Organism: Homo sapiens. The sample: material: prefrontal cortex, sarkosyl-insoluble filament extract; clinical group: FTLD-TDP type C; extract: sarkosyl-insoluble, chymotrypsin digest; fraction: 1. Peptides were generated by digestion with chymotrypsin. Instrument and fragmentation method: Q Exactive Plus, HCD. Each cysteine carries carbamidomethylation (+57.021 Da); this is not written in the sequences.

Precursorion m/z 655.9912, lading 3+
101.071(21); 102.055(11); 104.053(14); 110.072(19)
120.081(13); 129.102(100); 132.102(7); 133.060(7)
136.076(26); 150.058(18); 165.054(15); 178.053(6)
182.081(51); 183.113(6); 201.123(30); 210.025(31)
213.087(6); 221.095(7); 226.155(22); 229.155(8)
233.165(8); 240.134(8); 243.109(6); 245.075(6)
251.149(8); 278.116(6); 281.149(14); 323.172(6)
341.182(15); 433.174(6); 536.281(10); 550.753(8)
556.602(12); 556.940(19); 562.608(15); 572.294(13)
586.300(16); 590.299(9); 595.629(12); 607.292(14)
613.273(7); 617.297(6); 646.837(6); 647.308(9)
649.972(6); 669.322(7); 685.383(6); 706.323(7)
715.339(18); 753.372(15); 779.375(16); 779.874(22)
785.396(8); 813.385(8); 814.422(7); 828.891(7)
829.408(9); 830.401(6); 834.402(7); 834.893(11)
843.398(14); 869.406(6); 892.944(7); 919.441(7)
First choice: KPN[Deamidated]NKAMADELSEKQVY (80%); KPNN[Deamidated]KAMADELSEKQVY (20%)
Same sequence; the site is what is uncertain.
Protein: Caveolin-1 (CAV1, Q03135)
Residues: 26-42
Species: Homo sapiens
Precursor neutral mass: 1964.952 Da
Ions assigned for the first candidate: {"101.071": "immonium Q", "102.055": "immonium E", "104.053": "immonium M", "136.076": "immonium Y", "182.081": "y1", "226.155": "b2", "281.149": "y2", "323.172": "b3-H2O", "341.182": "b3", "550.753": "b10(2+)", "607.292": "b11(2+)", "706.323": "b13-H2O(2+)", "715.339": "b13(2+)", "753.372": "y6", "779.375": "b14(2+)", "779.874": "b14(2+) 13C", "785.396": "b7", "813.385": "y14(2+)", "834.402": "b15-H2O(2+)", "834.893": "b15-NH3(2+)", "843.398": "b15(2+)", "892.944": "b16(2+)", "919.441": "y16(2+)"}